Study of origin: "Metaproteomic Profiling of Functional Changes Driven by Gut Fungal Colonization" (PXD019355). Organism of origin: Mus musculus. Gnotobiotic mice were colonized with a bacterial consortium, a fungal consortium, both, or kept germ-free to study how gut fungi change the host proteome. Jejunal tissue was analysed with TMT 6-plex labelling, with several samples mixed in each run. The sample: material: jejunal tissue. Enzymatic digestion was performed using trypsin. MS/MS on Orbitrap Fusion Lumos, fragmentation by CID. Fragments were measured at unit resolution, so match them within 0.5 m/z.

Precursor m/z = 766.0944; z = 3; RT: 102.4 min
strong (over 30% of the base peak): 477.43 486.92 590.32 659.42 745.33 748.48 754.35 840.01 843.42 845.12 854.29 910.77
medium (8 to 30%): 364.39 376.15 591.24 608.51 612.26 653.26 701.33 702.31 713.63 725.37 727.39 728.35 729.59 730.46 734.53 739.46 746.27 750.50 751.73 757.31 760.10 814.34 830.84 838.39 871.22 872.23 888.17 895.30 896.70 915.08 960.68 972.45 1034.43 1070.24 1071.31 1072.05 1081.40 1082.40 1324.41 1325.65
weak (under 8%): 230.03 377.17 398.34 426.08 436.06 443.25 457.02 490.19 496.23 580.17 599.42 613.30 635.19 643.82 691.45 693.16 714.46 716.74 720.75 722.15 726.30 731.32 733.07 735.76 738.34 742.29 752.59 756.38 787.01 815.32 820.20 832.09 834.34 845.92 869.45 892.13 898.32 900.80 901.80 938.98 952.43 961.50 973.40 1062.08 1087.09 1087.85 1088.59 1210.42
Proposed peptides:
  [TMT6plex]-PVADLLGWQDTGSHITK[TMT6plex] (99%)
Mods: a TMT 6/10/11-plex tag on the N-terminus and a TMT 6/10/11-plex tag on K17
Chemical formula: C98[13C]8H168N24[15N]2O30
Intensity explained: 42%
Cleavages seen: 12 of 16
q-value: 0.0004
Protein match: Glutamyl aminopeptidase (Enpep, P16406)
Residues: 717-733
Fragment matches:
ion	m/z
y(4)^2+	364.39
y(1)	376.15
y(2)	477.43
y(11)^3+ or y(7)^2+	486.92
y(3)	590.32
y(3) M+1	591.24
y(9)^2+	608.51
b(4)	612.26
b(4) M+1	613.30
y(10)^2+	701.33
b(11)^2+	713.63
b(5)	725.37
b(5) M+1	726.30
y(4)	727.39
y(4) M+1	728.35
parent-H2O^3+	760.10
y(5)	814.34
y(5) M+1	815.32
b(6)	838.39
y(13)^2+	843.42
b(14)-H2O^2+	845.12
b(14)^2+	854.29
b(15)^2+	910.77
y(7)	972.45
y(7) M+1	973.40
b(8)	1081.40
b(8) M+1	1082.40